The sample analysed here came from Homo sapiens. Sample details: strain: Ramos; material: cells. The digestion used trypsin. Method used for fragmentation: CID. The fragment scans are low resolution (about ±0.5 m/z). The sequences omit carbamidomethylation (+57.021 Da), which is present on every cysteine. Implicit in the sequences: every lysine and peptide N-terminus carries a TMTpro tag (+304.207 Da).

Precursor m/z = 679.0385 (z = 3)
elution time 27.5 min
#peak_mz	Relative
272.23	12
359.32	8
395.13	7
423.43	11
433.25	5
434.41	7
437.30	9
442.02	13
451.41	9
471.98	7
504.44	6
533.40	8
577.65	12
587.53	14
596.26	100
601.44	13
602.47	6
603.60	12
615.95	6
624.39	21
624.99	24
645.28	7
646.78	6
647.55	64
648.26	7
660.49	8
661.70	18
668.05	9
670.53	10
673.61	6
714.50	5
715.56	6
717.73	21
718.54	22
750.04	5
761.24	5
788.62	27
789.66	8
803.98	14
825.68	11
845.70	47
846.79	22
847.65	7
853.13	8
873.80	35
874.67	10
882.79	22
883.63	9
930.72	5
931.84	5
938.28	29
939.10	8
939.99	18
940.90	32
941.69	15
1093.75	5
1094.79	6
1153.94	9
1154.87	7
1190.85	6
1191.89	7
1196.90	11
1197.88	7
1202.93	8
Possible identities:
  QAVGGAGPPNPAINGSAPR (99%)
Formula: C81[13C]7H144N26[15N]2O27
Calculated monoisotopic mass: 2034.0931 Da
Intensity explained: 46%
Cleavages seen: 10 of 18
Species: Homo sapiens
Residues whose order the peaks leave open: Q1-A2, G5-A6, P9-N10, P11-A12, N14-A17, P18-R19
Peaks accounted for: 596.26 (y12++) | 845.70 (b7) | 873.80 (b17-H2O++) | 788.62 (b6) | 882.79 (y9 or b17++) | 846.79 (b7 M+1) | 624.39 (y13++) | 661.70 (b12++) | 601.44 (y6) | 442.02 (y9++) | 272.23 (y2) | 603.60 (b3) | 577.65 (b10++) | 1153.94 (b10) | 789.66 (b6 M+1) | 660.49 (b4) | 1154.87 (b10 M+1) | 1190.85 (y12) | 602.47 (y6 M+1) | 504.44 (b2) | 1093.75 (y11) | 714.50 (y7)